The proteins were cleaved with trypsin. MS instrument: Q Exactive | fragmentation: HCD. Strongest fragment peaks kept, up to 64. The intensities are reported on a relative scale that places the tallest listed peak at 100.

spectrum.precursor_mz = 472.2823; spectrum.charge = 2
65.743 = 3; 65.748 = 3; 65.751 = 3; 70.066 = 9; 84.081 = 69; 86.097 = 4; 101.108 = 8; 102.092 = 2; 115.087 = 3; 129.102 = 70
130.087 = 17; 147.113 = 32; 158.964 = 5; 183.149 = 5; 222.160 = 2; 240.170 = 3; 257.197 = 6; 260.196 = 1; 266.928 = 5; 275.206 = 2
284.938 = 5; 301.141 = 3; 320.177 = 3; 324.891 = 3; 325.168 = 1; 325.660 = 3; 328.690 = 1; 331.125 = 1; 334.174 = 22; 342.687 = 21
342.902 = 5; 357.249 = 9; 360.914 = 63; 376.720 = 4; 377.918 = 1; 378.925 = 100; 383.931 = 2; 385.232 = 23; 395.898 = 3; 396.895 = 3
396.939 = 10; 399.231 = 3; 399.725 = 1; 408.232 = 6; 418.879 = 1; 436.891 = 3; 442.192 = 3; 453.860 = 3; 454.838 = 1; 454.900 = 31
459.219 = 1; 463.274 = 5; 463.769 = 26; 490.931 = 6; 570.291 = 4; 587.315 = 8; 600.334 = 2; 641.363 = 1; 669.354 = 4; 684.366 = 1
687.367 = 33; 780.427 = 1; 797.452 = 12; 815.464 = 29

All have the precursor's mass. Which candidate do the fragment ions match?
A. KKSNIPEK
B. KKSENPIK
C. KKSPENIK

B - KKSENPIK.

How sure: 99%
Fragment matches: y1 +K 147.113, y2 +I 260.196, y3 +P 357.249, y5 +EN 600.334, y6 +S 687.367, y7 +K 815.464, y7²⁺ 408.232, b2 +KK 257.197, b5 +SEN 587.315, b6 +P 684.366, b6²⁺ 342.687, b7 +I 797.452, b7²⁺ 399.231, y1-H2O 129.102, y1-NH3 130.087, y6-H2O 669.354, y7-NH3²⁺ 399.725, b2-NH3 240.170, b5-NH3 570.291, b6-NH3²⁺ 334.174, b7-NH3 780.427, a1 101.108, prec-H2O²⁺ 463.274, prec-NH3²⁺ 463.769, internal SEN 331.125, internal KSEN 459.219, imm(P) 70.066, imm(K-NH3) 84.081, imm(L/I) 86.097